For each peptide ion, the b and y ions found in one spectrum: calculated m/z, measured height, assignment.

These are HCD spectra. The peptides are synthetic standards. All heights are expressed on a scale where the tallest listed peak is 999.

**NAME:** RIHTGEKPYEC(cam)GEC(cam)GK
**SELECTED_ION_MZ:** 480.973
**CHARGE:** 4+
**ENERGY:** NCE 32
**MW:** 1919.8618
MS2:
147.1128  277 (y1)
204.1293  648 (b3 2+)
204.1343  648 (y2)
254.6532  196 (b4 2+)
270.1924  315 (b2)
355.6335  166 (y6 2+)
364.1649  589 (y3)
404.5438  286 (b10 3+)
407.2514  760 (b3)
457.8873  124 (b11 3+)
493.2075  171 (y4)
550.2290  999 (y5)
551.2328  243 (y14 3+)
614.2603  162 (y10 2+)
694.3631  176 (b6)
707.2923  534 (y12 2+)
710.2596  824 (y6)
757.8162  430 (y13 2+)
839.3022  261 (y7)
1002.3655  174 (y8)
1099.4183  426 (y9)
END

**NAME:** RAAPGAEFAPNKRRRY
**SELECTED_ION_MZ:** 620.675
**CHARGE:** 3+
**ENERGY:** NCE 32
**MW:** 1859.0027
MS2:
182.0812  103 (y1)
228.1455  68 (b2)
338.1823  264 (y2)
389.7434  122 (y5 2+)
494.2834  148 (y3)
495.2912  105 (y7 2+)
604.3440  999 (y9 2+)
653.3365  769 (b7)
683.8705  204 (b13 2+)
732.8946  247 (y12 2+)
761.9211  325 (b14 2+)
781.4210  316 (y13 2+)
816.9395  181 (y14 2+)
852.4581  359 (y15 2+)
871.4421  75 (b9)
END

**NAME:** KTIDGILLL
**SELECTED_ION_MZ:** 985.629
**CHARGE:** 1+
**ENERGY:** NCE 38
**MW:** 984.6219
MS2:
230.1499  306 (b2)
245.1860  147 (y2)
343.2340  477 (b3)
458.2609  807 (b4)
515.2824  611 (b5)
628.3665  999 (b6)
741.4505  450 (b7)
854.5346  140 (b8)
END

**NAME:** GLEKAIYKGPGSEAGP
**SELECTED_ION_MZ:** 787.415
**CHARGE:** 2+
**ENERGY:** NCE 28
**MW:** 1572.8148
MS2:
116.0706  172 (y1)
171.1128  239 (b2)
173.0921  256 (y2)
244.1292  111 (y3)
300.1554  170 (b3)
373.1718  47 (y4)
428.2504  214 (b4)
499.2875  700 (b5)
601.3324  47 (b12 2+)
612.3715  876 (b6)
614.2780  283 (y7)
637.8406  534 (y13 2+)
665.8537  447 (b13 2+)
671.2995  750 (y8)
701.3723  868 (b14 2+)
702.3619  376 (y14 2+)
729.8830  999 (b15 2+)
775.4349  566 (b7)
799.3945  466 (y9)
903.5298  304 (b8)
960.5513  190 (b9)
962.4578  825 (y10)
1075.5419  574 (y11)
1114.6255  47 (b11)
1146.5790  696 (y12)
1201.6576  82 (b12)
1274.6740  91 (y13)
1330.7002  81 (b13)
1401.7373  88 (b14)
1458.7587  48 (b15)
END

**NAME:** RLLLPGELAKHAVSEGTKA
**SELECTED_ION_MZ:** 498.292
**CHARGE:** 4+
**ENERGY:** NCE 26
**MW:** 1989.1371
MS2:
218.1499  27 (y2)
248.6839  7 (b4 2+)
270.1924  17 (b2)
296.6505  37 (y6 2+)
297.2103  21 (b5 2+)
319.1976  6 (y3)
325.7210  22 (b6 2+)
346.1847  23 (y7 2+)
376.2191  85 (y4)
381.7032  7 (y8 2+)
383.2765  307 (b3)
390.2423  30 (b7 2+)
404.5629  58 (y12 3+)
410.2557  40 (b11 3+)
433.9347  102 (b12 3+)
446.7844  24 (b8 2+)
447.5771  27 (y13 3+)
450.2327  47 (y9 2+)
466.9575  111 (b13 3+)
482.3029  11 (b9 2+)
495.9682  42 (b14 3+)
496.3606  728 (b4)
498.9352  999 (y15 3+)
505.2617  57 (y5)
514.2802  42 (y10 2+)
536.6299  12 (y16 3+)
538.9824  27 (b15 3+)
549.7988  165 (y11 2+)
557.9896  20 (b16 3+)
591.6721  47 (b17 3+)
592.2937  329 (y6)
606.3408  195 (y12 2+)
614.8799  68 (b11 2+)
634.3704  21 (b18 3+)
650.3984  228 (b12 2+)
670.8621  58 (y13 2+)
691.3621  47 (y7)
699.3728  268 (y14 2+)
743.4487  10 (b14 2+)
747.8992  311 (y15 2+)
762.3992  26 (y8)
779.4774  121 (b7)
899.4581  32 (y9)
END

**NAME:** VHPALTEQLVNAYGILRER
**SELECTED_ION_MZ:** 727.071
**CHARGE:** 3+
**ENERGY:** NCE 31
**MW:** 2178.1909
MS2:
175.1190  25 (y1)
237.1346  391 (b2)
334.1874  5 (b3)
405.2245  3 (b4)
460.2627  3 (y3)
652.3777  4 (y11 2+)
716.4070  32 (y12 2+)
780.9283  19 (y13 2+)
831.4521  59 (y14 2+)
887.9941  44 (y15 2+)
923.5127  47 (y16 2+)
972.0391  999 (y17 2+)
END

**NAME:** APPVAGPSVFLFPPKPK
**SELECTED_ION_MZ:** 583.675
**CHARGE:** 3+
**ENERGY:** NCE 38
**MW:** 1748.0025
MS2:
147.1128  158 (y1)
169.0972  210 (b2)
244.1656  338 (y2)
266.1499  67 (b3)
283.6867  123 (y5 2+)
357.2209  58 (y6 2+)
365.2183  122 (b4)
372.2605  70 (y3)
436.2554  93 (b5)
469.3133  257 (y4)
493.2769  123 (b6)
566.3661  999 (y5)
580.3474  29 (y10 2+)
590.3297  121 (b7)
677.3617  98 (b8)
713.4344  227 (y6)
776.4301  120 (b9)
826.5186  99 (y7)
839.4900  54 (y16 2+)
923.4985  100 (b10)
973.5870  109 (y8)
1384.7987  26 (y13)
END

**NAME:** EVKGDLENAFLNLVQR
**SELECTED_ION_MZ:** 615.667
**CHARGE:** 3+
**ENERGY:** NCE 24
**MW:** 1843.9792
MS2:
175.1190  111 (y1)
229.1183  20 (b2)
258.1686  10 (y4 2+)
303.1775  171 (y2)
315.1901  36 (y5 2+)
357.2133  8 (b3)
371.7321  113 (y6 2+)
386.1978  17 (b7 2+)
402.2459  400 (y3)
414.2347  16 (b4)
443.2193  261 (b8 2+)
445.2664  172 (y7 2+)
478.7378  433 (b9 2+)
480.7849  34 (y8 2+)
515.3300  207 (y4)
537.8063  35 (y9 2+)
552.2720  180 (b10 2+)
608.8140  108 (b11 2+)
629.3729  999 (y5)
642.3457  36 (b6)
665.8355  98 (b12 2+)
722.3776  153 (b13 2+)
742.4570  814 (y6)
771.3883  116 (b7)
771.9117  21 (b14 2+)
808.9414  21 (y14 2+)
835.9410  13 (b15 2+)
885.4312  129 (b8)
889.5254  452 (y7)
956.4683  385 (b9)
960.5625  69 (y8)
1074.6055  27 (y9)
1103.5367  173 (b10)
1216.6208  27 (b11)
1330.6637  20 (b12)
1443.7478  4 (b13)
END

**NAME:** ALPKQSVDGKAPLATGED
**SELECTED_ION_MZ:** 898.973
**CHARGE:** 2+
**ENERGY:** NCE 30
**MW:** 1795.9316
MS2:
185.1284  100 (b2)
263.0874  63 (y2)
282.1812  164 (b3)
320.1089  74 (y3)
410.2762  25 (b4)
421.1565  204 (y4)
492.1936  158 (y5)
538.3348  187 (b5)
548.3115  28 (b11 2+)
596.8379  185 (b12 2+)
605.2777  24 (y6)
625.3668  76 (b6)
653.3799  52 (b13 2+)
688.8984  43 (b14 2+)
702.3304  635 (y7)
724.4352  58 (b7)
739.4223  36 (b15 2+)
758.3861  67 (y15 2+)
767.9330  15 (b16 2+)
773.3676  178 (y8)
806.9125  999 (y16 2+)
832.4543  59 (b17 2+)
839.4622  123 (b8)
863.4545  32 (y17 2+)
896.4836  29 (b9)
901.4625  25 (y9)
958.4840  223 (y10)
1024.5786  83 (b10)
1073.5110  120 (y11)
1095.6157  163 (b11)
1172.5793  73 (y12)
1192.6685  97 (b12)
1259.6113  191 (y13)
1305.7526  55 (b13)
1376.7897  47 (b14)
1387.6699  95 (y14)
1515.7649  28 (y15)
1612.8177  27 (y16)
END

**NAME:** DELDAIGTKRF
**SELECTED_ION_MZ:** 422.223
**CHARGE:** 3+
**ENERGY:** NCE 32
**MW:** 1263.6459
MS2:
166.0863  59 (y1)
245.0768  191 (b2)
276.1686  16 (y4 2+)
304.6794  140 (y5 2+)
322.1874  39 (y2)
358.1609  12 (b3)
361.2214  170 (y6 2+)
396.7400  163 (y7 2+)
450.2823  76 (y3)
454.2534  306 (y8 2+)
473.1878  5 (b4)
510.7955  105 (y9 2+)
551.3300  117 (y4)
608.3515  999 (y5)
721.4355  227 (y6)
792.4727  173 (y7)
907.4996  144 (y8)
END